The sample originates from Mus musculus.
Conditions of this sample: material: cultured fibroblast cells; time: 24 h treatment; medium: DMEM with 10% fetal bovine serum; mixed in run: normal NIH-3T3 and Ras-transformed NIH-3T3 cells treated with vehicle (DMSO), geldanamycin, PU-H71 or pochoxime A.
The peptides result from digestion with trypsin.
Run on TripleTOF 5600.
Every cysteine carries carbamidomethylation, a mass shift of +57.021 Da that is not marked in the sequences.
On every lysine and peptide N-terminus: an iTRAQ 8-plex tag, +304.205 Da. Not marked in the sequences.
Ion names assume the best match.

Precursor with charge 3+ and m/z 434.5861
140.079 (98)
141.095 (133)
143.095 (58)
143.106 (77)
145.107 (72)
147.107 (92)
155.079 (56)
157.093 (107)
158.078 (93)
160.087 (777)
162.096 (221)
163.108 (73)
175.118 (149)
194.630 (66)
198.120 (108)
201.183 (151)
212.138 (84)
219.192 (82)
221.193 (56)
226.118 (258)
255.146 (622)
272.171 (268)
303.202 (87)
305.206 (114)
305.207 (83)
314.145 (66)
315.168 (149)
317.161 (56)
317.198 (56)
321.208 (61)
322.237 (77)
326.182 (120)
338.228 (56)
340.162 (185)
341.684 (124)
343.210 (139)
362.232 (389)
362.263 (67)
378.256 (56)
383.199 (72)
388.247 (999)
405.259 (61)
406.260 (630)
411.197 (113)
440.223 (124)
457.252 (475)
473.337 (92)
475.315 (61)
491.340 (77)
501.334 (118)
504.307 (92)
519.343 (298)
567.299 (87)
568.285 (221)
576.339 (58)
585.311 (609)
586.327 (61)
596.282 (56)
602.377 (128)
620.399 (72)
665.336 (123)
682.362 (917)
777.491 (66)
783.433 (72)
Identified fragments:
y1: 175.118
internal PQ: 226.118
y2-NH3: 255.146
y2: 272.171
internal QNA: 314.145
y3-NH3: 326.182
internal PQN: 340.162
y6++: 341.684
y3: 343.210
y7-H2O++: 383.199
b1: 406.260
internal PQNA: 411.197
y4-NH3: 440.223
y4: 457.252
b2-H2O: 501.334
b2: 519.343
y5-NH3: 568.285
y5: 585.311
b3-H2O: 602.377
y6-NH3: 665.336
y6: 682.362
Possible identities:
  TITPQNAPR 0.99
Mods: only the fixed ones
Molecular formula: C49[13C]7H96N17[15N]O17
Precursor mass error: -3.2 ppm
Protein: Bcl-2-associated transcription factor 1 (Bclaf1, Q8K019)
Taxon: Mus musculus
Order not shown by the fragments: none